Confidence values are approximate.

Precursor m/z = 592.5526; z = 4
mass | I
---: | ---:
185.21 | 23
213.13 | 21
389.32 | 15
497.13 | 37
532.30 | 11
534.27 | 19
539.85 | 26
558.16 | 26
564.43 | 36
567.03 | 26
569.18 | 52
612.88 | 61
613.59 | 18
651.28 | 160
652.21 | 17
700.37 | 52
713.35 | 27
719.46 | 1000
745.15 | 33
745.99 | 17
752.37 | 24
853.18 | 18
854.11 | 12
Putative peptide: LVGFDMSEPTAHNQGKPQAIAR (prob. 0.90)
Mods: none | Formula: C102H163N31O32S | Monoisotopic mass: 2366.1801 Da | Error: +0.5 ppm | Bond coverage: 6 of 21 | Source protein: Glycerol-3-phosphate dehydrogenase [NAD(+)] (CHLRE_10g421700v5, A0A2K3D977) | Protein positions: 235-256 | Protein's organism: Chlamydomonas reinhardtii | Measured neutral mass: 2366.181 Da
What each peak is:
ion	m/z
a2	185.21
b2	213.13
y14³⁺	497.13
b5	532.30
y5	558.16
y16³⁺	569.18
y17³⁺	612.88
y18³⁺	651.28
y20³⁺	719.46
y14²⁺	745.15

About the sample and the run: In terms of species, the sample is from Chlamydomonas reinhardtii. Sample conditions: run type: fraction series; strain: UTEX 2337 (cell wall-less); material: whole cells; extract: nuclear extract (CelLytic PN kit); method: size exclusion fractionation (BioSep-SEC-s4000), Orbitrap Fusion; fraction: 27. Protein digestion was performed with trypsin. Fragments were measured at unit resolution, so match them within 0.5 m/z.